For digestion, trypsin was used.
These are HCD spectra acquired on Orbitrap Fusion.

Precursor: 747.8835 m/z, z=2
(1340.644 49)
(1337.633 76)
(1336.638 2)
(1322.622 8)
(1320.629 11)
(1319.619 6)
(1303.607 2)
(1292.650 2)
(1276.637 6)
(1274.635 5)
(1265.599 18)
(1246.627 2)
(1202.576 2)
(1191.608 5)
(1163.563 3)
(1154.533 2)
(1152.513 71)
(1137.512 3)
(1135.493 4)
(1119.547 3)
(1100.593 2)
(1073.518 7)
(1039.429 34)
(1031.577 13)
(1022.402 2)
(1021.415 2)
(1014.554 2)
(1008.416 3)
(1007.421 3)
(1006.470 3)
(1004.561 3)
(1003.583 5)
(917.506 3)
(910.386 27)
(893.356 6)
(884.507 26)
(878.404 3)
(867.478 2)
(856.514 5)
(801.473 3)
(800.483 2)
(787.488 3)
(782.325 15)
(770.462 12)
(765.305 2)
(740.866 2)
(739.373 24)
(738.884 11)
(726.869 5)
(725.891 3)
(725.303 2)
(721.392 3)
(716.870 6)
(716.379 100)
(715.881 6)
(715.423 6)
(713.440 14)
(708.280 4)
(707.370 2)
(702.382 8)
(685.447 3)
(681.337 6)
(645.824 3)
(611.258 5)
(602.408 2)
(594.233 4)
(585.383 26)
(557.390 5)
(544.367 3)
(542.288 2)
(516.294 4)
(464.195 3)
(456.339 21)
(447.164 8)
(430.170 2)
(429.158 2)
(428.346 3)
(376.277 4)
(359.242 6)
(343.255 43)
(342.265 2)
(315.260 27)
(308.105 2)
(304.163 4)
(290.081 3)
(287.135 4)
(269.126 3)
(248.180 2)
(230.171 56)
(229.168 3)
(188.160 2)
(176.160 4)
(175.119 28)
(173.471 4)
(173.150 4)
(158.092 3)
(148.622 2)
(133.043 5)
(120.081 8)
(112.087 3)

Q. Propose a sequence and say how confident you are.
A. [+229.1629]-IIEQGNFC[+57.0215]ER
Posterior probability: 0.99

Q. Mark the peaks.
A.
112.087  immonium R-NH3
120.081  immonium F
133.043  immonium C(cam)
158.092  y1-NH3
175.119  y1
230.171  whole tag
287.135  y2-NH3
290.081  internal-C[+57.0215]E
304.163  y2
308.105  internal-FC[+57.0215]
315.260  a1
343.255  b1
428.346  a2
447.164  y3-NH3
456.339  b2
464.195  y3
557.390  a3
585.383  b3
594.233  y4-NH3
611.258  y4
685.447  a4
708.280  y5-NH3
713.440  b4
725.303  y5
738.884  precursor-H2O^2
739.373  precursor-NH3^2
765.305  y6-NH3
770.462  b5
782.325  y6
856.514  a6
867.478  b6-NH3
884.507  b6
893.356  y7-NH3
910.386  y7
1003.583  a7
1014.554  b7-NH3
1021.415  y8-H2O
1022.402  y8-NH3
1031.577  b7
1039.429  y8
1135.493  y9-NH3
1152.513  y9
1191.608  b8

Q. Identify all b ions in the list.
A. b1, b2, b3, b4, b5, b6, b7 and b8.

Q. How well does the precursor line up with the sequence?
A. The calculated m/z is 747.8823, so the error is +1.7 ppm.

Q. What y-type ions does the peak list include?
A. y1, y2, y3, y4, y5, y6, y7, y8 and y9.

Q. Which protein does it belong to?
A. Uncharacterized protein (CHLRE_03g144484v5, A0A2K3DV42), residues 128 to 137.